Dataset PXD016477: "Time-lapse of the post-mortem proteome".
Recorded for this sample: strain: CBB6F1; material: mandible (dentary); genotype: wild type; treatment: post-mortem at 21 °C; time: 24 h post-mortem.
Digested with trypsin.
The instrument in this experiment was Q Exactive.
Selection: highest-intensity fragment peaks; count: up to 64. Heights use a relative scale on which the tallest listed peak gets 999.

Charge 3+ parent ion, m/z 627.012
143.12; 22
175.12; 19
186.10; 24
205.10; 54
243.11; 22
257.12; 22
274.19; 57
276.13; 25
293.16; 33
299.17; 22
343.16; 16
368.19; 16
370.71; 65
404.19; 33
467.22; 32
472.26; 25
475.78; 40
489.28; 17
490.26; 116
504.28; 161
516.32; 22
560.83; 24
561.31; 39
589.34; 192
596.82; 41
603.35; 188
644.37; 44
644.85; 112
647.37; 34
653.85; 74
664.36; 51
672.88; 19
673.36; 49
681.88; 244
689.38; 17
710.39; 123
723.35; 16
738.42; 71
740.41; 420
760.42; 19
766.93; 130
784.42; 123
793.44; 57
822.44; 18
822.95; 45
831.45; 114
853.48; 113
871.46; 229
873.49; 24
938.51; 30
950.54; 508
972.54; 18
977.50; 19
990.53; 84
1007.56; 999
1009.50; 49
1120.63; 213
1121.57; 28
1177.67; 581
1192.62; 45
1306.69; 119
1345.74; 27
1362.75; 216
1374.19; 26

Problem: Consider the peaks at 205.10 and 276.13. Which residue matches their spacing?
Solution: The gap equals 71.03 and corresponds to alanine (A), which has a residue mass of 71.04.

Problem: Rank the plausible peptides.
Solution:
- FGAQLGQGLGPIHLSEVR (prob. 0.99)

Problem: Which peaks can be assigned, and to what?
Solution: 1007.56 y9 | 1177.67 y11 | 950.54 y8 | 740.41 y6 | 681.88 y13++ | 1362.75 y13 | 589.34 y11++ | 603.35 y5 | 504.28 y9++ | 490.26 y4 | 853.48 y7 | 644.85 y12-NH3++ | 990.53 y9-NH3 | 738.42 y14++ | 370.71 y6++ | 274.19 y2 | 793.44 y15-H2O++ | 205.10 b2 | 673.36 y13-NH3++ | 644.37 y12-H2O++ | 475.78 y8++ | 404.19 b4 | 467.22 internal HLSE | 276.13 b3 | 472.26 y4-H2O | 560.83 y10++ | 299.17 internal QLG | 243.11 internal GQG | 257.12 internal GAQ | 175.12 y1 | 672.88 y13-H2O++